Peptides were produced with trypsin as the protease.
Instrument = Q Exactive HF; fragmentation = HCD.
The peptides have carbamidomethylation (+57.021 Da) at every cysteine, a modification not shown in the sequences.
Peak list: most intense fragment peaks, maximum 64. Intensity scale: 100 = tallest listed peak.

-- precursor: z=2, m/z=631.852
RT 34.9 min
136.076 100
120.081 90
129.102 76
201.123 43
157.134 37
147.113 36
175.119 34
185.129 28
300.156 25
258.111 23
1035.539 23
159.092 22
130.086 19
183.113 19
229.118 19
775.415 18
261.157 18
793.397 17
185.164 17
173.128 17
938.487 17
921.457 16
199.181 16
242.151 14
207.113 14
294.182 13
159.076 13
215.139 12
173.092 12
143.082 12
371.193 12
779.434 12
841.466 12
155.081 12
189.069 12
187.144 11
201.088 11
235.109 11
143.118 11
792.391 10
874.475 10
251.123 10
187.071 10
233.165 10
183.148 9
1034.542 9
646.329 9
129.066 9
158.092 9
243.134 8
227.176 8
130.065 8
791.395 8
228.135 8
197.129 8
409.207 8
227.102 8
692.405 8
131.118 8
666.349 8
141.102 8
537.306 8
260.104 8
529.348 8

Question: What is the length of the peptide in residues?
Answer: 11 residues in total.

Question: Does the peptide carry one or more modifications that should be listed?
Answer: No modifications to list.

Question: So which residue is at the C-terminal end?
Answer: Lysine, written K.

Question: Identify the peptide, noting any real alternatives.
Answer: IADAIIEYINK
Estimated confidence: near certain

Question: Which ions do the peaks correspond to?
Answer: 129.102 is y1-H2O, 130.086 is y1-NH3, 136.076 is imm(Y), 147.113 is y1, 157.134 is a2, 185.129 is b2, 258.111 is ADA internal, 261.157 is y2, 300.156 is b3, 371.193 is b4, 537.306 is y4, 666.349 is y5, 779.434 is y6

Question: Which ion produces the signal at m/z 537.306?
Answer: Peak m/z 537.306 -> y4: the last 4 residues (YINK), charge 1+.

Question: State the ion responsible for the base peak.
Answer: Peak m/z 136.076 -> imm(Y): the immonium ion of tyrosine.

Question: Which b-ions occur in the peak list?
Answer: b2, b3 and b4.

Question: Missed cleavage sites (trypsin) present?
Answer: Zero.